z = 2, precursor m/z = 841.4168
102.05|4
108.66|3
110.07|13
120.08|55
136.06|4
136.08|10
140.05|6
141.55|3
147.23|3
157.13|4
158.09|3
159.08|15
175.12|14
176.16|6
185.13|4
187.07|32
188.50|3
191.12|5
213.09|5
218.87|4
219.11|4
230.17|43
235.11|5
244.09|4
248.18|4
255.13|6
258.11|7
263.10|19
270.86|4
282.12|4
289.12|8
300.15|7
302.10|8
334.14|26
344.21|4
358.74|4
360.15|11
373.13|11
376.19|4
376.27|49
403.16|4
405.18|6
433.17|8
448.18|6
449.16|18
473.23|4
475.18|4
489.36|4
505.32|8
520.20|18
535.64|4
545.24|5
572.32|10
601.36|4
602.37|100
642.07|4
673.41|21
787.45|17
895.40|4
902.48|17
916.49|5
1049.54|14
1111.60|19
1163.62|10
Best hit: DAFDALFDNAPEK[TMT6plex], probability 99%
Formula: C73[13C]4H113N16[15N]O25
Precursor error: -0.5 ppm
Matched intensity: 67%
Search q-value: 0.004
Taxon: Nematostella vectensis
Observed mass: 1680.819 Da
Fragment assignments:
102.05|4 <E immonium>
108.66|3 <unassigned>
110.07|13 <unassigned>
120.08|55 <F immonium>
136.06|4 <unassigned>
136.08|10 <unassigned>
140.05|6 <unassigned>
141.55|3 <unassigned>
147.23|3 <unassigned>
157.13|4 <int. AL-CO>
158.09|3 <unassigned>
159.08|15 <a2>
175.12|14 <unassigned>
176.16|6 <unassigned>
185.13|4 <int. AL>
187.07|32 <b2>
188.50|3 <unassigned>
191.12|5 <int. AF-CO>
213.09|5 <unassigned>
218.87|4 <unassigned>
219.11|4 <int. AF>
230.17|43 <tag ion>
235.11|5 <int. FD-CO>
244.09|4 <unassigned>
248.18|4 <unassigned>
255.13|6 <unassigned>
258.11|7 <unassigned>
263.10|19 <int. FD>
270.86|4 <unassigned>
282.12|4 <unassigned>
289.12|8 <unassigned>
300.15|7 <int. DAL>
302.10|8 <unassigned>
334.14|26 <b3>
344.21|4 <unassigned>
358.74|4 <unassigned>
360.15|11 <unassigned>
373.13|11 <unassigned>
376.19|4 <int. LFD>
376.27|49 <y1>
403.16|4 <unassigned>
405.18|6 <int. AFDA>
433.17|8 <unassigned>
448.18|6 <int. FDNA>
449.16|18 <b4>
473.23|4 <unassigned>
475.18|4 <unassigned>
489.36|4 <unassigned>
505.32|8 <y2>
520.20|18 <b5>
535.64|4 <unassigned>
545.24|5 <unassigned>
572.32|10 <unassigned>
601.36|4 <unassigned>
602.37|100 <y3>
642.07|4 <unassigned>
673.41|21 <y4>
787.45|17 <y5>
895.40|4 <unassigned>
902.48|17 <y6>
916.49|5 <unassigned>
1049.54|14 <y7>
1111.60|19 <unassigned>
1163.62|10 <unassigned>

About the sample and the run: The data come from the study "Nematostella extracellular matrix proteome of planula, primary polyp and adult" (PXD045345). The biological source of the sample is Nematostella vectensis. Conditions of this sample: material: decellularized mesoglea (extracellular matrix). Enzyme: trypsin. Instrument used: Q Exactive.